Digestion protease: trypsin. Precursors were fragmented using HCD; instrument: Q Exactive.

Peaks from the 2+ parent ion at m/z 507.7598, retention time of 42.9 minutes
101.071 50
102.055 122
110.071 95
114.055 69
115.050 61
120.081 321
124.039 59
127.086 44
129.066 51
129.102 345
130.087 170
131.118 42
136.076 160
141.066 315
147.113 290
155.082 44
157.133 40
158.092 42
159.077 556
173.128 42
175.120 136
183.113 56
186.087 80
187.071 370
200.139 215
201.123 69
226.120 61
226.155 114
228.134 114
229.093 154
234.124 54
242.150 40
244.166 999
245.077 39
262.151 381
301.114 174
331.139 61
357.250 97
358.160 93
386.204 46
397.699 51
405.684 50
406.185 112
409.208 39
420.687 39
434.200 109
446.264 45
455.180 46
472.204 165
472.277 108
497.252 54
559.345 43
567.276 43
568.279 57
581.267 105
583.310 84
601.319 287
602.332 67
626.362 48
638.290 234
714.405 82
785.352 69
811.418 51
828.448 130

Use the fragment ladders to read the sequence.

Precursor neutral mass is 1013.505 Da (m/z 507.7598, charge state 2+).

Series: y; read from: C-terminus; start: water plus a proton (19.018):
y1 147.113: +128.095 = K
y2 244.166: +97.053 = P
y3 357.250: +113.084 = L/I
y4 472.277: +115.027 = D
y5 601.319: +129.042 = E
y6 714.405: +113.086 = L/I
y7 828.448: +114.043 = N
Between the last y ion and the whole peptide (MH+): 186.06 = a gap (could be W, or A + D, or E + G, in either order)

The b series goes from the N-terminus, and its starting value is a proton (1.007):
b? 187.071: +186.064 = a gap (could be W, or A + D, or E + G, in either order)
b? 301.114: +114.043 = N

What the steps support is (186.064 Da)NLEDLPK; they leave the rest open. I and L are not distinguished.

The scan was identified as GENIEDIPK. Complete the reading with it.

186.064 Da is GE, whose residues add up to 186.064.
Peptide mass: 1013.503 Da (calculated).

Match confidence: 99%
Annotated peaks: 102.055 (immonium E) | 129.102 (y1-H2O) | 130.087 (y1-NH3) | 147.113 (y1) | 159.077 (a2) | 187.071 (b2) | 200.139 (internal NI-CO) | 226.155 (y2-H2O) | 228.134 (internal NI) | 244.166 (y2) | 245.077 (internal ED) | 301.114 (b3) | 357.250 (y3) | 358.160 (internal IED) | 472.204 (internal NIED) | 472.277 (y4) | 583.310 (y5-H2O) | 601.319 (y5) | 714.405 (y6) | 811.418 (y7-NH3) | 828.448 (y7)
Likely co-fragmented peptide: GGNFGFGDSR [z=2] - 115.050 (b2) | 175.120 (y1) | 229.093 (b3) | 262.151 (y2) | 434.200 (y4) | 581.267 (y5) | 638.290 (y6)